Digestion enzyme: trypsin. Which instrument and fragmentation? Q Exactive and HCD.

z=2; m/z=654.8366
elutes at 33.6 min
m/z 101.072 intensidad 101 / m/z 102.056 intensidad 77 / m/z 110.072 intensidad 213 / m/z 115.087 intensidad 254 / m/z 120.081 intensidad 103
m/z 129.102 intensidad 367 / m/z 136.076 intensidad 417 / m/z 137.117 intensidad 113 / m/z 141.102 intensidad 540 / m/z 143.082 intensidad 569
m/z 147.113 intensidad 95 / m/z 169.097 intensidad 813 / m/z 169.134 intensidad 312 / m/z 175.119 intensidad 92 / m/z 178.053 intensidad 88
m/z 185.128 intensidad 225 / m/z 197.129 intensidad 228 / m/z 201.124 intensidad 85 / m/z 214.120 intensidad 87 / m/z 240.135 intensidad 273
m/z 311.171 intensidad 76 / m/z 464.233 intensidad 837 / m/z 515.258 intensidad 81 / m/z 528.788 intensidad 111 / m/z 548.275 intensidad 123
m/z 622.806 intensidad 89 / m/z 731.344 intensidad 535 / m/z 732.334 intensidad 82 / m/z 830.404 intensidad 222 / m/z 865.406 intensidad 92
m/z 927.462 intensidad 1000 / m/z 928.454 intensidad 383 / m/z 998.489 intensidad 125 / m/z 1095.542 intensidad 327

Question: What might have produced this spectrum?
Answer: AAAPAPVSEAVC[Carbamidomethyl]R[Label:13C(6)15N(4)] 99%

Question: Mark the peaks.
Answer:
102.056	Imm-E
115.087	a2
141.102	int. AP-CO
143.082	b2
169.097	int. AP
169.134	int. PV-CO
185.128	y1
197.129	int. PV
214.120	b3
240.135	int. AAP
311.171	b4
464.233	y8++
515.258	y4
548.275	y10++
731.344	y6
830.404	y7
927.462	y8
998.489	y9
1095.542	y10

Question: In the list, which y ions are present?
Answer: y1, y4, y6, y7, y8, y9 and y10.

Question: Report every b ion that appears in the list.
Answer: b2, b3 and b4.

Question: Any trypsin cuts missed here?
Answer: The peptide contains none.